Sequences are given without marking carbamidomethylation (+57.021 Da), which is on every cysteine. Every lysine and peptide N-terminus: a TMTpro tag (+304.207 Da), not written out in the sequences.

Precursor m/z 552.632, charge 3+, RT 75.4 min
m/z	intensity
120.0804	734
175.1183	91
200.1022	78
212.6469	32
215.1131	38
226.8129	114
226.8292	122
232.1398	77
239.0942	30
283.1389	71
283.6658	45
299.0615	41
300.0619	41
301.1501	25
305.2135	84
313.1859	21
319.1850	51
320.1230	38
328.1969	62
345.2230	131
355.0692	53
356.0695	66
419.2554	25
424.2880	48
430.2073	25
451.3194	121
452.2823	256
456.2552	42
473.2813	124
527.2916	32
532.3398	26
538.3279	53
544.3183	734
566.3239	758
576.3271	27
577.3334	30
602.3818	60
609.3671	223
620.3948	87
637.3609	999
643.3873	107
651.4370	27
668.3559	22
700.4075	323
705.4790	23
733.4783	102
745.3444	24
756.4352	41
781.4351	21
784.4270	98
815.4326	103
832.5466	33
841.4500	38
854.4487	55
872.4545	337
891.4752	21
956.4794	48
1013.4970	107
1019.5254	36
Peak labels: 120.0804: immonium F, 175.1183: y1, 200.1022: int. AQ, 215.1131: y2-NH3, 232.1398: y2, 305.2135: tag ion, 313.1859: int. AQL, 320.1230: int. FGD, 328.1969: y3-NH3, 345.2230: y3, 424.2880: a1, 452.2823: b1, 456.2552: y4-NH3, 473.2813: y4, 527.2916: y5-NH3, 538.3279: a2, 544.3183: y5, 566.3239: b2, 609.3671: a3, 637.3609: b3, 643.3873: y6, 700.4075: y7, 756.4352: a4, 784.4270: b4, 815.4326: y8, 841.4500: b5, 854.4487: y9-H2O, 872.4545: y9, 956.4794: b6, 1013.4970: b7, 1019.5254: y10
Putative peptide: FNAFGDGVAQLGR (high, 99%)
PTMs: only the fixed ones
Calculated monoisotopic mass: 1654.8752 Da
Share of listed intensity explained: 81%
Bond coverage: 12 of 12

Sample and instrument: Proteolysis was carried out with trypsin. Instrument | Orbitrap Fusion Lumos.